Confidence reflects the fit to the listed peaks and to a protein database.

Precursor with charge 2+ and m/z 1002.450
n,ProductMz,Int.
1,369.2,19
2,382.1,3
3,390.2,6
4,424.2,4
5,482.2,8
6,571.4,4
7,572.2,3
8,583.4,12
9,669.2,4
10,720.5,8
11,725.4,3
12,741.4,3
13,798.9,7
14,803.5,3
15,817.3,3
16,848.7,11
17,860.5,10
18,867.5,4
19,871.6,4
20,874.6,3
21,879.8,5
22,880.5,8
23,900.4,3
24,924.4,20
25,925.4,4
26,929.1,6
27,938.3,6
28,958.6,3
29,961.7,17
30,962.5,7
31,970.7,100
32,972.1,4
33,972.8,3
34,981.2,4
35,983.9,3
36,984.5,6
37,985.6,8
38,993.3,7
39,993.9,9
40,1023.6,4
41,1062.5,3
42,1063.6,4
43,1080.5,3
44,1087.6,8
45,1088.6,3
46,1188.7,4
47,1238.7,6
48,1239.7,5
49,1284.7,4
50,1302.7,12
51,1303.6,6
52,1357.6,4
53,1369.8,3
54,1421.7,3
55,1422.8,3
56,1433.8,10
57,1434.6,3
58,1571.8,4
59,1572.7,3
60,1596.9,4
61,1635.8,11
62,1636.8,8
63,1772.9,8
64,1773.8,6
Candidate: FPYYMNTYGM(ox)HTIHGR
Confidence: 0.99
PTMs: oxidation on M10 | Intensity explained: 43% | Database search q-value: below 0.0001 | Precursor neutral mass: 2002.885 Da | Order not shown by the fragments: G15-R16
Peak assignments:
y3: 369.2
b3-H2O: 390.2
y4: 482.2
b4: 571.4
y5: 583.4
y6: 720.5
y13 2+: 798.9
y7: 867.5
y14 2+: 880.5
b7-NH3: 900.4
y8: 924.4
y8 M+1: 925.4
y15 2+: 929.1
b8-H2O: 1062.5
b8-NH3: 1063.6
b8: 1080.5
y9: 1087.6
y9 M+1: 1088.6
y10: 1188.7
y11: 1302.7
y11 M+1: 1303.6
b11: 1421.7
b11 M+1: 1422.8
y12: 1433.8
y13: 1596.9
b13: 1635.8
b13 M+1: 1636.8
b14: 1772.9
b14 M+1: 1773.8

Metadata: The sample material stems from Cutibacterium granulosum DSM 20700. enzyme=trypsin. For these measurements the instrument was Orbitrap Fusion Lumos and fragmentation was done by CID. MS2 resolution: low (0.5 m/z tolerance).